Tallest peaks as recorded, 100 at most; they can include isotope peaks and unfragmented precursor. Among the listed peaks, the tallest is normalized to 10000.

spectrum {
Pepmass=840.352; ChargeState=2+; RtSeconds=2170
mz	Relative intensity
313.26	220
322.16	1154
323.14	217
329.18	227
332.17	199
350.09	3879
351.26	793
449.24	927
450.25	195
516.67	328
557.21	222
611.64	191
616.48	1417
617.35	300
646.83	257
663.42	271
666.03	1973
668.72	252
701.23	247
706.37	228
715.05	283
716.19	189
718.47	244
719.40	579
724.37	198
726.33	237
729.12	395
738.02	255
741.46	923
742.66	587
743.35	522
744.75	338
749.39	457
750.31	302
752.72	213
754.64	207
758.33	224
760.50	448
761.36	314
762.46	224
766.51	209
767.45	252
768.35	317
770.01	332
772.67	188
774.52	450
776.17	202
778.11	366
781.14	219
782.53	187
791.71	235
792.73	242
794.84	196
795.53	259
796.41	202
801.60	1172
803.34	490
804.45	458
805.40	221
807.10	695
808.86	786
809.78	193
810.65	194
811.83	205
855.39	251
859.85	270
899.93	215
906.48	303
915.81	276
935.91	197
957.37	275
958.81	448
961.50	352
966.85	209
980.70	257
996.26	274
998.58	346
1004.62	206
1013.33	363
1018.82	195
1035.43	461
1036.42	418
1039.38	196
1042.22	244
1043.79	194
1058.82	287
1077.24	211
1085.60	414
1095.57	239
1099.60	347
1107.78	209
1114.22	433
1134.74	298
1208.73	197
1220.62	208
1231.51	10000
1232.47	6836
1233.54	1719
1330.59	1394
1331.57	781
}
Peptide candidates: {"YWVPVEY(ph)EEEEK": "99%"}
Chemical formula: C75H103N14O28P
Calculated monoisotopic mass: 1678.6804 Da
Bond coverage: 5 of 11
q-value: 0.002
Protein's organism: Homo sapiens
Order not shown by the fragments: Y1-W2, P4-V5, E8-K12
Marked peaks:
y9	1231.51
y9 iso1	1232.47
b2	350.09
y10 2+	666.03
y9 2+	616.48
y10	1330.59
a2	322.16
b3	449.24
b2 iso1	351.26
y10 iso1	1331.57
y7	1035.43
b6	774.52
y5	663.42
b2-H2O	332.17
b3 iso1	450.25

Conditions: The sample analysed here came from Homo sapiens. Sample conditions: strain: HEK293 SHP2 knockout; material: cells; genotype: SHP2 C459S/D425A substrate-trapping mutant; treatment: EGF; extract: SHP2 substrate-trap immunoprecipitation, PolyMAC phosphopeptide enrichment. The protein sample was treated with trypsin for digestion. Instrument: LTQ Orbitrap Velos, CID. Expect fragment mass errors of up to 0.5 m/z.